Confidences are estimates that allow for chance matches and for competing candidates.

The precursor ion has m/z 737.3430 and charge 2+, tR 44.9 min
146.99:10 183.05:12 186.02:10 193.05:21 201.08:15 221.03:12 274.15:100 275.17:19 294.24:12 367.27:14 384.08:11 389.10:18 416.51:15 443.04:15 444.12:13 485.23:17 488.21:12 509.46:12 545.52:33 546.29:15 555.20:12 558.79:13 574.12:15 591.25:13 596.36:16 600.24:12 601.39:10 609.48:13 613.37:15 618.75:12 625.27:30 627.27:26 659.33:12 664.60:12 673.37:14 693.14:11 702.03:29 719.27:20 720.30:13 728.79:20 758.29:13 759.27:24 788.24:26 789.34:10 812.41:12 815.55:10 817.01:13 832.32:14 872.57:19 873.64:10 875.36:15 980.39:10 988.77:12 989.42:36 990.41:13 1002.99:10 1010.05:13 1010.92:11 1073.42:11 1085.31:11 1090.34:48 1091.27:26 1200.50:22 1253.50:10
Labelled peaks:
| m/z | ion |
|---|---|
| 274.15 | y2 +VR |
| 389.10 | y3 +D |
| 488.21 | y4 +V |
| 625.27 | y5 +H |
| 788.24 | y6 +Y |
| 875.36 | y7 +S |
| 989.42 | y8 +N |
| 1090.34 | y9 +T |
| 545.52 | y9++ |
| 1253.50 | y10 +Y |
| 627.27 | y10++ |
| 221.03 | b2 +GY |
| 384.08 | b3 +Y |
| 485.23 | b4 +T |
| 1085.31 | b9 |
| 1200.50 | b10 +D |
| 1073.42 | y9-NH3 |
| 832.32 | b7-NH3 |
| 193.05 | a2 |
| 789.34 | y6 isotope |
| 990.41 | y8 isotope |
| 1091.27 | y9 isotope |
Peptide matches:
#1 GYYTNSYHVDVR, 99%
Modifications: none
Matched intensity: 47%
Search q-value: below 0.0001
Protein match: Anaerobic ribonucleoside-triphosphate reductase (nrdD, D6GQE0)
Position in protein: 584-595
Taxon: Filifactor alocis

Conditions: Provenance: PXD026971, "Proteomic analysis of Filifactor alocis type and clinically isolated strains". The sample originates from Filifactor alocis. Recorded for this sample: material: cells; medium: fastidious anaerobe agar; time: 3 days; extract: tryptic digest (PreOmics iST). The protease here was trypsin. Precursors were fragmented using HCD; instrument: Orbitrap Fusion. Fragment m/z values are accurate only to about 0.5.